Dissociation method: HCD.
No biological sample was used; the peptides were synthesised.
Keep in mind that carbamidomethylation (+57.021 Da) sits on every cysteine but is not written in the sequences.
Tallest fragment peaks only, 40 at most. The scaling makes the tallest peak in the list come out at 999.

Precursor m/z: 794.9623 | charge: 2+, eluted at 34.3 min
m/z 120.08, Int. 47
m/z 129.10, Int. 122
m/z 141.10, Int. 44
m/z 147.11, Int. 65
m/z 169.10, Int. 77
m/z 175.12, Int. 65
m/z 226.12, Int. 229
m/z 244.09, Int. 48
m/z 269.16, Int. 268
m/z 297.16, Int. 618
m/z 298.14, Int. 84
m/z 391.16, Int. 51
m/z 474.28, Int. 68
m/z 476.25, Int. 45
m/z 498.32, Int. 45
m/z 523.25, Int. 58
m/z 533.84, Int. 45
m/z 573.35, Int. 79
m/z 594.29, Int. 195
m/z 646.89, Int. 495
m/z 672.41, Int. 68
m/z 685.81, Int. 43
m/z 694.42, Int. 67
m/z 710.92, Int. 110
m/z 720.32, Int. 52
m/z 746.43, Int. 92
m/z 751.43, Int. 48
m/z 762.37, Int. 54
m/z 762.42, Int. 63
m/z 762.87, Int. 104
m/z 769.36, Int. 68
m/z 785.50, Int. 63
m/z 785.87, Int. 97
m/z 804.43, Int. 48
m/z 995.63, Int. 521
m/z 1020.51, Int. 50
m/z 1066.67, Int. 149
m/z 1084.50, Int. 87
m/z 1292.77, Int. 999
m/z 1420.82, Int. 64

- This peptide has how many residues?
  16 residues long.

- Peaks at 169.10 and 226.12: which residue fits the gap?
  The interval measures 57.02 and matches glycine (G), residue mass 57.02.

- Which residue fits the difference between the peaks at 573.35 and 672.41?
  Delta = 99.06; match: valine (V) (residue mass 99.07).

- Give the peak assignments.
  y1+ = 175.12 | y4+ = 474.28 | y5+ = 573.35 | y6+ = 672.41 | y7+ = 785.50 | y9+ = 995.63 | y9++ = 498.32 | y10+ = 1066.67 | y10++ = 533.84 | y12+ = 1292.77 | y12++ = 646.89 | y14+ = 1420.82 | y14++ = 710.92 | y15++ = 746.43 | b2+ = 169.10 | b3+ = 226.12 | b4+ = 297.16 | b6+ = 523.25 | b7+ = 594.29 | b9+ = 804.43 | a2+ = 141.10 | a4+ = 269.16 | internal APE = 298.14

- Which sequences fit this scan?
  PAGAPEAPILVVGNKR (prob. 99%)

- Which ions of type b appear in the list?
  b2, b3, b4, b6, b7 and b9.